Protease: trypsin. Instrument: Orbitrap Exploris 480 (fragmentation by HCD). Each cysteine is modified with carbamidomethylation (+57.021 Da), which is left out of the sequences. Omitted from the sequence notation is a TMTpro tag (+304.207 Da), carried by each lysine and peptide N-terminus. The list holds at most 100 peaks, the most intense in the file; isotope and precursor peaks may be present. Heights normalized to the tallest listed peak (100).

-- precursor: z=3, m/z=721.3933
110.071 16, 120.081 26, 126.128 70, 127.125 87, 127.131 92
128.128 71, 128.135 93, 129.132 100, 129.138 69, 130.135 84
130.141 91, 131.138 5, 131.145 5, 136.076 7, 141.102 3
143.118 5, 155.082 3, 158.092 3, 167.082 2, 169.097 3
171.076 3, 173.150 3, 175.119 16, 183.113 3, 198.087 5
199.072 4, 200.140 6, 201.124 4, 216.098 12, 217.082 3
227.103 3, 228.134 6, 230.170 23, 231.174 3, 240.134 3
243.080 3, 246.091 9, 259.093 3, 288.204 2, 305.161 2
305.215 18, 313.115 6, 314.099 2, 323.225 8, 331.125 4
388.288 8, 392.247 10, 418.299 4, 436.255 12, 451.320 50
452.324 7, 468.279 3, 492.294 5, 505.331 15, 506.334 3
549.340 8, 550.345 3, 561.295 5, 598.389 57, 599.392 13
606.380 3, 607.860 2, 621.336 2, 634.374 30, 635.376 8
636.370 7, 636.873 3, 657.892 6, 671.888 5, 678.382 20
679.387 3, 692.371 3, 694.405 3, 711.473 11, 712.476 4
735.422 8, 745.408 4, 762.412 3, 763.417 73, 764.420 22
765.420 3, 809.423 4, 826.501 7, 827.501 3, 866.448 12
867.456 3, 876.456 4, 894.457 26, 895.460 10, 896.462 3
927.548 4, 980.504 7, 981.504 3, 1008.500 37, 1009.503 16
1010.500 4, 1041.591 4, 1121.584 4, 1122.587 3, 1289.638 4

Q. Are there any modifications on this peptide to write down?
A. None.

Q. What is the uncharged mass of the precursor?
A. With 1.00728 as the proton mass, (m/z − 1.00728) × 3 = 2161.158 Da.

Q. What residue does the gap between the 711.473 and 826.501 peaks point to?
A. Spacing 115.028 -> aspartate (D), residue mass 115.027.

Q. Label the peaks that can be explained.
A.
* 451.320 = y1 +K
* 598.389 = y2 +F
* 711.473 = y3 +I
* 826.501 = y4 +D
* 927.548 = y5 +T
* 1041.591 = y6 +N
* 392.247 = b1 +S
* 505.331 = b2 +L
* 634.374 = b3 +E
* 763.417 = b4 +E
* 894.457 = b5 +M
* 1008.500 = b6 +N
* 1121.584 = b7 +I
* 745.408 = b4-H2O
* 606.380 = a3
* 735.422 = a4
* 980.504 = a6
* 198.087 = internal NT-H2O
* 199.072 = internal TD-H2O
* 200.140 = internal NI-CO
* 216.098 = internal NT
* 217.082 = internal TD
* 228.134 = internal NI
* 246.091 = internal MN
* 259.093 = internal EE
* 313.115 = internal NTD-H2O
* 331.125 = internal NTD
* 120.081 = imm F
* 305.215 = cleaved tag
* 126.128 = reporter
* 127.125 = reporter
* 127.131 = reporter
* 128.128 = reporter
* 128.135 = reporter
* 129.132 = reporter
* 129.138 = reporter
* 130.135 = reporter
* 130.141 = reporter
* 131.138 = reporter
* 131.145 = reporter
* 452.324 = y1 M+1
* 506.334 = b2 M+1
* 599.392 = y2 M+1
* 635.376 = b3 M+1
* 712.476 = y3 M+1
* 764.420 = b4 M+1
* 765.420 = b4 M+2
* 827.501 = y4 M+1
* 895.460 = b5 M+1
* 896.462 = b5 M+2
* 981.504 = a6 M+1
* 1009.503 = b6 M+1
* 1010.500 = b6 M+2
* 1122.587 = b7 M+1

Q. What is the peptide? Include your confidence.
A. SLEEMNINTDIFK (99%)

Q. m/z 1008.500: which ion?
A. For m/z 1008.500, the assignment is b6: the first 6 residues (SLEEMN), charge 1+.